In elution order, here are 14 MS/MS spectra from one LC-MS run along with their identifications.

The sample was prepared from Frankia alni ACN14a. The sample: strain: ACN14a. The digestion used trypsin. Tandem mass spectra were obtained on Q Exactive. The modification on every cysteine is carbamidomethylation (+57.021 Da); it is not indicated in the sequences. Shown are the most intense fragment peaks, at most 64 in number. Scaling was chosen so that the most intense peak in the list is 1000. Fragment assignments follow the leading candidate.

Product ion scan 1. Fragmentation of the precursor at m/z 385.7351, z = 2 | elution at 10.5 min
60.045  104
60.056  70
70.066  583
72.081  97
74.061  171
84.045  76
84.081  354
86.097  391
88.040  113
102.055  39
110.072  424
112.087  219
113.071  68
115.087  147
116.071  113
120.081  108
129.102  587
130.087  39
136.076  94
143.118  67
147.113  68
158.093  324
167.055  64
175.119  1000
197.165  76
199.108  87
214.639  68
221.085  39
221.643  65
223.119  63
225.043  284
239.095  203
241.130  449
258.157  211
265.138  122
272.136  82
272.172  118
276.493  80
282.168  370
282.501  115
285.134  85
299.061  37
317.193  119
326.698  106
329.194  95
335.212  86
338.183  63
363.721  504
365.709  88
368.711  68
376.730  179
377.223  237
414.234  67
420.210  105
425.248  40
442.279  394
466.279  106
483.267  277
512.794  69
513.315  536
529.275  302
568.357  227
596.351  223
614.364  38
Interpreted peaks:
P immonium: 70.066
a(1): 74.061
L/I immonium: 86.097
R-17 immonium: 112.087
y(1)-17: 158.093
y(1): 175.119
y(4)^2: 221.643
b(2)-17: 241.130
b(2): 258.157
y(6)-17^2: 326.698
b(3): 329.194
y(6)^2: 335.212
p-18^2: 376.730
p-17^2: 377.223
y(4)-17: 425.248
y(4): 442.279
b(5): 483.267
y(5): 513.315
a(6): 568.357
b(6): 596.351
Peptide: TRAPGLR
Confidence: confident, 99%
Taxon: Frankia alni | Residues whose order the peaks leave open: P4-G5

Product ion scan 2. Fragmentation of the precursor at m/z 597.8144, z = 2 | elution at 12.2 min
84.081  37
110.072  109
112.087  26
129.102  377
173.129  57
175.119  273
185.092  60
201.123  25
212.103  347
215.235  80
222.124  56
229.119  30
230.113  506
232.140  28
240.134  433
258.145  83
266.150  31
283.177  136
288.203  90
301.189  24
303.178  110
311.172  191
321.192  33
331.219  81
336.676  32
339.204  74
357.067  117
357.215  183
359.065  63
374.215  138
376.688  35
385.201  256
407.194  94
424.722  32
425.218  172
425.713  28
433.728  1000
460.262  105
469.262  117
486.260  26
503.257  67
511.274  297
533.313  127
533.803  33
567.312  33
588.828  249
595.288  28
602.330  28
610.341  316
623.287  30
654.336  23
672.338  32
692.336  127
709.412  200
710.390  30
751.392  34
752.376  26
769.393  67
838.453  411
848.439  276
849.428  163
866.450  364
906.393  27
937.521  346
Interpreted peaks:
R-17 immonium: 112.087
TV-28 internal: 173.129
y(1): 175.119
TV internal: 201.123
b(3)-18: 212.103
b(3): 230.113
b(4)-18: 311.172
y(2): 331.219
y(5)^2: 336.676
y(6)-17^2: 376.688
y(6)^2: 385.201
PPPD internal: 407.194
y(7)-18^2: 424.722
y(7)-17^2: 425.218
y(7)^2: 433.728
y(3): 460.262
PPDER internal: 595.288
b(7)-18: 602.330
y(5)-18: 654.336
y(5): 672.338
PPPDER internal: 692.336
y(6): 769.393
y(7)-18: 848.439
y(7)-17: 849.428
y(7): 866.450
Peptide: GATVPPPDERR
Confidence: confident, 99%
Taxon: Frankia alni | Residues whose order the peaks leave open: G1-T3, P7-D8
Likely interfering peptide: EKVEVVHAAGR/2 at m/z 597.83, with y(2) 232.140, b(2) 258.145, y(3) 303.178, b(3) 357.215, y(4) 374.215, y(5) 511.274, y(6) 610.341, y(7) 709.412, y(8) 838.453, y(9) 937.521

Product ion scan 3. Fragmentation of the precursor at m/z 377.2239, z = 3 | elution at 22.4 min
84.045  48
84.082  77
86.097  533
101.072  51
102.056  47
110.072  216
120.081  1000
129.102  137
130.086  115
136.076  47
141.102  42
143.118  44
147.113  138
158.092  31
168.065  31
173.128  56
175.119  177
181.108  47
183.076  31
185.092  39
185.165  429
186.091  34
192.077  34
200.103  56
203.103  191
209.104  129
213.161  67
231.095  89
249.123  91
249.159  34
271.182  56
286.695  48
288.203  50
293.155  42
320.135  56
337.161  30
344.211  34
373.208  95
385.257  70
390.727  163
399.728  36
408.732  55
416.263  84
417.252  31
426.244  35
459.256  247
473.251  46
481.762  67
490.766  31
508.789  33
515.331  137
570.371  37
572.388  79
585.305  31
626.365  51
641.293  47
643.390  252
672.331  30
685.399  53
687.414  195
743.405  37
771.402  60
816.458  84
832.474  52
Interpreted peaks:
E-18 immonium: 84.045
K-17 immonium: 84.082
L/I immonium: 86.097
E immonium: 102.056
y(1)-18: 129.102
y(1)-17: 130.086
y(1): 147.113
a(2): 185.165
b(2): 213.161
y(5)^2: 286.695
y(6)^2: 344.211
y(7)-18^2: 399.728
y(7)^2: 408.732
y(8)^2: 459.256
y(9)^2: 508.789
y(5): 572.388
y(6): 687.414
a(7): 743.405
b(7): 771.402
y(7): 816.458
Peptide: LVTEDGRLVK
Confidence: confident, 99%
Taxon: Frankia alni | Residues whose order the peaks leave open: G6-R7, L8-V9

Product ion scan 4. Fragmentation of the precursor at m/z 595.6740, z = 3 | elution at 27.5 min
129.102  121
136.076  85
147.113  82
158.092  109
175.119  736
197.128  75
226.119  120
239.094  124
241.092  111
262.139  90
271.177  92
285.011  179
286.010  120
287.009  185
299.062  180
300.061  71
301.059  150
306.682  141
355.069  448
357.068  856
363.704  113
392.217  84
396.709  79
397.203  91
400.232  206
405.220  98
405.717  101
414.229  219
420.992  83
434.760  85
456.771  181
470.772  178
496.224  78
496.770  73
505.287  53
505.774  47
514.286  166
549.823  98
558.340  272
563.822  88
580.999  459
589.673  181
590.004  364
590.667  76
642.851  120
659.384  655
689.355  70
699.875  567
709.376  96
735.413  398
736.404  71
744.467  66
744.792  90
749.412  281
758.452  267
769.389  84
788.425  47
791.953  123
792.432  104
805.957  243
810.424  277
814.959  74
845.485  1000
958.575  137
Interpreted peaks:
y(1)-17: 158.092
y(1): 175.119
y(2)-17: 271.177
b(5)^2: 306.682
b(6)^2: 363.704
b(7)-18^2: 405.220
b(7)-17^2: 405.717
b(7)^2: 414.229
b(8)^2: 470.772
b(9)-18^2: 505.287
b(9)-17^2: 505.774
b(9)^2: 514.286
y(5): 558.340
b(10)^2: 563.822
p-18^3: 589.673
p-17^3: 590.004
b(12)^2: 642.851
y(6): 659.384
b(13)^2: 699.875
b(6)-17: 709.376
b(14)^2: 749.412
y(7): 758.452
b(15)^2: 805.957
b(7)-17: 810.424
y(8): 845.485
y(9): 958.575
Peptide: IRRGENTISVTGNVLR
Confidence: confident, 99%
Taxon: Frankia alni | Residues whose order the peaks leave open: I1-E5

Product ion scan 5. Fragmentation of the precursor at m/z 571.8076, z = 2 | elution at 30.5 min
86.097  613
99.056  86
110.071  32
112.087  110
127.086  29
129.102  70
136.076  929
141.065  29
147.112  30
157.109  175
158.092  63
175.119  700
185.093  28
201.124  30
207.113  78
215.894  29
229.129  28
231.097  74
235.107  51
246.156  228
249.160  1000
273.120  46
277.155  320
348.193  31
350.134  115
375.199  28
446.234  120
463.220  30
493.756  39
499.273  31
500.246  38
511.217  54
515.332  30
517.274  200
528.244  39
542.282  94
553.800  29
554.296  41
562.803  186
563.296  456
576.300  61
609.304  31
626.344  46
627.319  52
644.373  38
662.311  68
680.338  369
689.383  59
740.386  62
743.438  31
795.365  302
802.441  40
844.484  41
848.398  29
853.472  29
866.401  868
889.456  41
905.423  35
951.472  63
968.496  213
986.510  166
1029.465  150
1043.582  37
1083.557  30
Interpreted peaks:
L/I immonium: 86.097
R-17 immonium: 112.087
y(1)-18: 157.109
y(1)-17: 158.092
y(1): 175.119
y(2)-17: 273.120
y(8)^2: 493.756
y(4)-17: 500.246
y(4): 517.274
p-18^2: 562.803
p-17^2: 563.296
b(5): 626.344
b(6): 740.386
b(7): 853.472
y(7): 889.456
b(8)-17: 951.472
b(8): 968.496
y(8): 986.510
Peptide: RPSWVNLDR
Confidence: confident, 99%
Taxon: Frankia alni | Residues whose order the peaks leave open: S3-V5
Likely interfering peptide: LYADYAAEAR/2 at m/z 571.78, with y(2) 246.156, b(2) 277.155, b(3) 348.193, y(3) 375.199, y(4) 446.234, b(4) 463.220, y(6) 680.338, y(7) 795.365, y(8) 866.401, y(9) 1029.465

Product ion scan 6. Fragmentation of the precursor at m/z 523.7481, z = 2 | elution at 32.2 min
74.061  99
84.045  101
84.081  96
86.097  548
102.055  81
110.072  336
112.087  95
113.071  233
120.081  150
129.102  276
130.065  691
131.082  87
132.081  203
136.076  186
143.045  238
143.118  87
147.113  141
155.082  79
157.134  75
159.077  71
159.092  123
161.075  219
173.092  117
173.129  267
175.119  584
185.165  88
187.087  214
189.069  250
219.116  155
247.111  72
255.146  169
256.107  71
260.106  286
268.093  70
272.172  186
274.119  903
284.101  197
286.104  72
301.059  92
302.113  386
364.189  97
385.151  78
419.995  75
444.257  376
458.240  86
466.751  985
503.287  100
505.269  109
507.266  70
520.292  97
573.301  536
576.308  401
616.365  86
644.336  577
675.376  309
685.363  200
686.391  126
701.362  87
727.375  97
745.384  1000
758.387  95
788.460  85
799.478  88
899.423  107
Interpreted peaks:
T immonium: 74.061
E-18 immonium: 84.045
E immonium: 102.055
R-17 immonium: 112.087
W immonium: 159.092
y(1): 175.119
y(2)-17: 255.146
y(2): 272.172
a(2): 274.119
b(2)-18: 284.101
b(2): 302.113
y(7)-18^2: 364.189
b(3)-18: 385.151
y(4): 444.257
y(5): 573.301
y(6): 644.336
y(7)-18: 727.375
y(7): 745.384
Peptide: DWTAEATPR
Confidence: confident, 99%
Taxon: Frankia alni | Residues whose order the peaks leave open: D1-W2, A6-T7

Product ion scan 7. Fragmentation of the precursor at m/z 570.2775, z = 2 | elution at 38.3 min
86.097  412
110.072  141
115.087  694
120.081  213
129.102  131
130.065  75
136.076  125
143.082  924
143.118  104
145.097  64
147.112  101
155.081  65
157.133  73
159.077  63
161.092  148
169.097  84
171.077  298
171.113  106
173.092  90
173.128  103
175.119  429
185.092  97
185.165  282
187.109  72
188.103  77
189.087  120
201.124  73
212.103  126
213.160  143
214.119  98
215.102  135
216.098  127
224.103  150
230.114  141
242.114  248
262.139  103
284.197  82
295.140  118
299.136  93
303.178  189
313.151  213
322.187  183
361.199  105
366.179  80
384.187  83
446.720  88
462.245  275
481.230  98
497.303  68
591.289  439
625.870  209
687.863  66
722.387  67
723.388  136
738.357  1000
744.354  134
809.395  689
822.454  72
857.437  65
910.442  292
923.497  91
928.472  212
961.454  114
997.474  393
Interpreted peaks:
a(2): 115.087
F immonium: 120.081
b(2): 143.082
TA-28 internal: 145.097
TA-18 internal: 155.081
AS internal: 159.077
ST-28 internal: 161.092
ST-18 internal: 171.077
TA internal: 173.092
y(1): 175.119
ST internal: 189.087
b(3)-18: 212.103
b(3): 230.114
b(4)-18: 313.151
y(2): 361.199
b(5)-18: 384.187
y(7)-18^2: 446.720
y(3): 462.245
y(4): 591.289
y(5): 738.357
y(6): 809.395
y(7): 910.442
y(8): 997.474
Peptide: AASTAFETWR
Confidence: confident, 99%
Taxon: Frankia alni | Residues whose order the peaks leave open: none

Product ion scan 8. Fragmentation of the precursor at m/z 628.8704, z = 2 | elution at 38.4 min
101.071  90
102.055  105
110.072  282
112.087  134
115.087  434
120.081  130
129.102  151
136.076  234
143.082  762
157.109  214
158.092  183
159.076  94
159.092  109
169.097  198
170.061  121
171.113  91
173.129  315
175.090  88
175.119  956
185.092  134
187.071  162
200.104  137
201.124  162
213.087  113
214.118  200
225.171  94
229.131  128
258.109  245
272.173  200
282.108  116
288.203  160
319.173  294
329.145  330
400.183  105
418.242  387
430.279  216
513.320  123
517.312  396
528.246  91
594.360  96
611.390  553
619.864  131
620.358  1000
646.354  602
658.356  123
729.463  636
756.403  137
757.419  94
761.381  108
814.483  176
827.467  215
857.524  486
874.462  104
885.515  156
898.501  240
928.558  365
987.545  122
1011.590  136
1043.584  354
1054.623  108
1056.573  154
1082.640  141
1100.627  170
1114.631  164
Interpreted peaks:
E immonium: 102.055
R-17 immonium: 112.087
y(1)-18: 157.109
y(1)-17: 158.092
y(1): 175.119
y(2)-17: 229.131
y(4): 430.279
b(5)-17: 594.360
b(5): 611.390
p-18^2: 619.864
p-17^2: 620.358
y(6): 646.354
y(7): 761.381
b(7): 827.467
y(8): 874.462
b(8): 898.501
y(9): 987.545
b(9): 1011.590
a(10): 1054.623
b(10): 1082.640
y(10): 1100.627
Peptide: RLLLDSEALAR
Confidence: confident, 99%
Taxon: Frankia alni | Residues whose order the peaks leave open: S6-E7

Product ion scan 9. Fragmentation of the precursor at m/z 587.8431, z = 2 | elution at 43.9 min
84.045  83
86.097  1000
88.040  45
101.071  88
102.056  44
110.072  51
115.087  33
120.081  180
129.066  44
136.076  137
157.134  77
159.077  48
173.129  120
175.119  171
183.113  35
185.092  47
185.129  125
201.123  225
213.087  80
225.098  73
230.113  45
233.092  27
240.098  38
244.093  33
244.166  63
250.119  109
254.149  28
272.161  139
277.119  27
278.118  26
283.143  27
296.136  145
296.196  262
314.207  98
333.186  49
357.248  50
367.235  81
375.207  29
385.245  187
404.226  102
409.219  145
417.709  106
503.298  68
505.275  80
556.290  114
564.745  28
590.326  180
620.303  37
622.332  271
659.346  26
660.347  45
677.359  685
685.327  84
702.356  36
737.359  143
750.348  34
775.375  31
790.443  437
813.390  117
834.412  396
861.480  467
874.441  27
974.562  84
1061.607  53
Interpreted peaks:
L/I immonium: 86.097
IA-28 internal: 157.134
AS internal: 159.077
a(2): 173.129
y(1): 175.119
b(2)-18: 183.113
IA internal: 185.129
b(2): 201.123
ASA internal: 230.113
SIA-18 internal: 254.149
SIA internal: 272.161
b(3)-18: 296.196
b(3): 314.207
y(3): 333.186
a(4): 357.248
b(4)-18: 367.235
b(4): 385.245
y(4): 404.226
y(5): 503.298
y(6): 590.326
y(7)-18: 659.346
y(7): 677.359
y(8): 790.443
y(9): 861.480
y(10): 974.562
Peptide: LSIAISSVASAR
Confidence: confident, 99%
Taxon: Frankia alni | Residues whose order the peaks leave open: L1-S2, S10-A11

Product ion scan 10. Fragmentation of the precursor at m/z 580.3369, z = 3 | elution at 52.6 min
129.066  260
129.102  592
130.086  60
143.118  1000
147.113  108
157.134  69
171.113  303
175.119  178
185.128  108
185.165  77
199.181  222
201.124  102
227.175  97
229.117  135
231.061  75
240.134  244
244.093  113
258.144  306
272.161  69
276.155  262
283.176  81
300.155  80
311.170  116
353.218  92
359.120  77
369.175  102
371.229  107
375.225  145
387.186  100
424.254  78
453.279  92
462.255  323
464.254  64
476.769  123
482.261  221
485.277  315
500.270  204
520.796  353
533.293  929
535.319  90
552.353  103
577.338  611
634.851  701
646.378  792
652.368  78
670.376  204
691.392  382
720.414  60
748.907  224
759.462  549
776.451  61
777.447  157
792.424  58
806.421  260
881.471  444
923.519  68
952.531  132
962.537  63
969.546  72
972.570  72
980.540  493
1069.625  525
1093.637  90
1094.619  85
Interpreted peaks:
y(1)-18: 129.102
y(1)-17: 130.086
a(2): 143.118
y(1): 147.113
LA-28 internal: 157.134
b(2): 171.113
LA internal: 185.128
LL-28 internal: 199.181
VE-28 internal: 201.124
LL internal: 227.175
VE internal: 229.117
y(2)-18: 258.144
a(3): 272.161
y(2): 276.155
b(3): 300.155
PGGV internal: 311.170
EEK-18 internal: 369.175
y(7)-18^2: 371.229
y(3): 375.225
EEK internal: 387.186
PGGVL internal: 424.254
y(4): 462.255
b(10)-17^2: 482.261
LEEK internal: 500.270
y(5): 533.293
y(11)^2: 535.319
y(6): 646.378
b(6)-18: 652.368
b(6): 670.376
y(7): 759.462
b(9): 881.471
b(10)-18: 962.537
y(10): 972.570
b(10): 980.540
y(11): 1069.625
Peptide: GLEEKLPGGVLLASVEK
Confidence: confident, 99%
Taxon: Frankia alni | Residues whose order the peaks leave open: G1-L2, E4-L6

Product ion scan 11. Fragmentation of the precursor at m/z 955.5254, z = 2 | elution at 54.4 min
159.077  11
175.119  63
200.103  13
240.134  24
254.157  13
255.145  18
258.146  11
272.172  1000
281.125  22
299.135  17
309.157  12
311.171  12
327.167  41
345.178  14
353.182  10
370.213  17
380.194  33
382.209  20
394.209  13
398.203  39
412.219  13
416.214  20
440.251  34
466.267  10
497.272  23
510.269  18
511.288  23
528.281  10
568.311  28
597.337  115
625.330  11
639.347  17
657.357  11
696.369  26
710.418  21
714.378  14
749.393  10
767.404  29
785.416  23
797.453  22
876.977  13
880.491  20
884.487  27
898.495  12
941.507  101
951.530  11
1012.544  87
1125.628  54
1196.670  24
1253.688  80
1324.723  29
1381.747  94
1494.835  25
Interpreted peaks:
b(2): 159.077
y(1): 175.119
AGA internal: 200.103
b(3)-18: 240.134
y(2)-17: 255.145
b(3): 258.146
y(2): 272.172
b(4)-18: 327.167
b(4): 345.178
b(5)-18: 398.203
b(5): 416.214
b(6)-18: 511.288
b(7)-18: 568.311
y(5): 597.337
b(8)-18: 639.347
b(8): 657.357
b(9)-18: 696.369
y(6): 710.418
b(9): 714.378
b(10)-18: 767.404
b(10): 785.416
y(7): 797.453
b(11)-18: 880.491
y(8): 884.487
b(11): 898.495
y(9): 941.507
b(12)-18: 951.530
y(10): 1012.544
y(11): 1125.628
y(12): 1196.670
y(13): 1253.688
y(14): 1324.723
y(15): 1381.747
y(16): 1494.835
Peptide: ASVSALGAGALAGSSLPLDPR
Confidence: confident, 99%
Taxon: Frankia alni | Residues whose order the peaks leave open: A1-S2, P17-D19

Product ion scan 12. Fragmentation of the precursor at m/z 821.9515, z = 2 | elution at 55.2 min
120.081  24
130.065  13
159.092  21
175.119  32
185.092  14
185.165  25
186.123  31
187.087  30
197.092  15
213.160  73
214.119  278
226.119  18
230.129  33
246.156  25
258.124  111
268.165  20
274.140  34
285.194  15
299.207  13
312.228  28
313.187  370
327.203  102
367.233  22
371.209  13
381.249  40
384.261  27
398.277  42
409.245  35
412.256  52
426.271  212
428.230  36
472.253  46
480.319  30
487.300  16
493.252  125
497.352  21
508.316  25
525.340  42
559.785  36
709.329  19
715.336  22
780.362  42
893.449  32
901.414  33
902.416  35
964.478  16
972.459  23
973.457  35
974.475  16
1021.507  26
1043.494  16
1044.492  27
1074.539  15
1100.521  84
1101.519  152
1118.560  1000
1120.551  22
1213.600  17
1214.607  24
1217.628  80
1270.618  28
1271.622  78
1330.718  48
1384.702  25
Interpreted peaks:
F immonium: 120.081
y(1): 175.119
VL-28 internal: 185.165
a(2): 186.123
b(2)-17: 197.092
VL internal: 213.160
b(2): 214.119
PGA internal: 226.119
a(3): 285.194
VLV internal: 312.228
b(3): 313.187
NVL internal: 327.203
LVPG internal: 367.233
a(4): 398.277
b(4)-17: 409.245
b(4): 426.271
y(5): 493.252
b(5)-17: 508.316
b(5): 525.340
y(12)^2: 559.785
y(7): 709.329
y(8): 780.362
y(9): 893.449
y(10): 964.478
y(11): 1021.507
y(12): 1118.560
y(13): 1217.628
y(14): 1330.718
Peptide: VNVLVPGAIATDFGGGR
Confidence: confident, 99%
Taxon: Frankia alni | Residues whose order the peaks leave open: V1-N2, T11-D12, F13-G16
Likely interfering peptide: AWLGIGAAWNEPEAR/2 at m/z 820.91, with y(2) 246.156, b(2) 258.124, b(3) 371.209, b(4) 428.230, y(4) 472.253, y(6) 715.336, y(7) 901.414, y(8) 972.459, y(9) 1043.494, y(11) 1213.600, y(12) 1270.618

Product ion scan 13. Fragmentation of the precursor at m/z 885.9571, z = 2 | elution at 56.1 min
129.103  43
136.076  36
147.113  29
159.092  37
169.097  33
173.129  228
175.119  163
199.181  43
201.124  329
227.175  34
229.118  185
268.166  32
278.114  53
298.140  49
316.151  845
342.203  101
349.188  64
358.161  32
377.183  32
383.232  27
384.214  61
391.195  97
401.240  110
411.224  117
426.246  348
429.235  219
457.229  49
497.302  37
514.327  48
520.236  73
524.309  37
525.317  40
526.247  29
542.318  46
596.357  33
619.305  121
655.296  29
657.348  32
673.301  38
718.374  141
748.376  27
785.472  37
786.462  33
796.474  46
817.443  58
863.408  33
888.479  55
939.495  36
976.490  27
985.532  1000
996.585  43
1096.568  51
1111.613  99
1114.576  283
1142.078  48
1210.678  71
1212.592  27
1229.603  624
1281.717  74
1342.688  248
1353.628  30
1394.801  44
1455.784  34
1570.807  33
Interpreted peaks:
PA internal: 169.097
a(2): 173.129
y(1): 175.119
LL-28 internal: 199.181
b(2): 201.124
LL internal: 227.175
LD internal: 229.118
PAV internal: 268.166
b(3)-18: 298.140
b(3): 316.151
LDL internal: 342.203
LDE internal: 358.161
y(3): 391.195
a(4): 401.240
b(4)-18: 411.224
b(4): 429.235
DLLD internal: 457.229
a(5): 514.327
y(4): 520.236
b(5)-18: 524.309
b(5): 542.318
y(5): 619.305
b(6): 657.348
y(6): 718.374
y(7): 817.443
y(8): 888.479
y(9): 985.532
y(10)-18: 1096.568
y(10): 1114.576
y(11): 1229.603
y(12): 1342.688
y(13): 1455.784
y(14): 1570.807
Peptide: SLDLLDEPAVVVESER
Confidence: confident, 99%
Taxon: Frankia alni | Residues whose order the peaks leave open: S1-L2, S14-E15

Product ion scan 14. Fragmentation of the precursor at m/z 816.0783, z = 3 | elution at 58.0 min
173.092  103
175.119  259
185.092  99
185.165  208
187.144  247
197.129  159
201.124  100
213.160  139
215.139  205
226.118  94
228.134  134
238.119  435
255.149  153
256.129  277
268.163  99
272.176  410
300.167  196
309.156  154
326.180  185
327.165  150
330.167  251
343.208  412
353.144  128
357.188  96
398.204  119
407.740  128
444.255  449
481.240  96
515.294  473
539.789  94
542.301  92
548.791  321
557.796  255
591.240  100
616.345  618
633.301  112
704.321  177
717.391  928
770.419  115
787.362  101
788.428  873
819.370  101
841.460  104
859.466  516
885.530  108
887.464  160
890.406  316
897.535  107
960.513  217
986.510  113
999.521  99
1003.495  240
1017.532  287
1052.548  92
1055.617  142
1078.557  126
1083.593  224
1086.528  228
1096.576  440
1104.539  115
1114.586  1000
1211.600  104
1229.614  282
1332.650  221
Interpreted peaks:
TA internal: 173.092
y(1): 175.119
LT-28 internal: 187.144
LT-18 internal: 197.129
LT internal: 215.139
PGT-18 internal: 238.119
PGT internal: 256.129
a(2): 272.176
y(3)-17: 326.180
PGTA internal: 327.165
TID internal: 330.167
y(3): 343.208
PGTAA internal: 398.204
y(4): 444.255
y(5): 515.294
y(12)-18^2: 548.791
y(12)^2: 557.796
y(6): 616.345
b(5): 633.301
y(7): 717.391
y(8)-18: 770.419
y(8): 788.428
b(7): 819.370
y(9)-18: 841.460
y(9): 859.466
b(8): 890.406
y(10): 960.513
y(11)-18: 999.521
b(9): 1003.495
y(11): 1017.532
b(10)-18: 1086.528
y(12)-18: 1096.576
b(10): 1104.539
y(12): 1114.586
y(13)-18: 1211.600
y(13): 1229.614
b(12): 1332.650
Peptide: WLGFEDAALTIDPGTAATTATPAR
Confidence: confident, 99%
Taxon: Frankia alni | Residues whose order the peaks leave open: W1-E5, D6-A7, P22-A23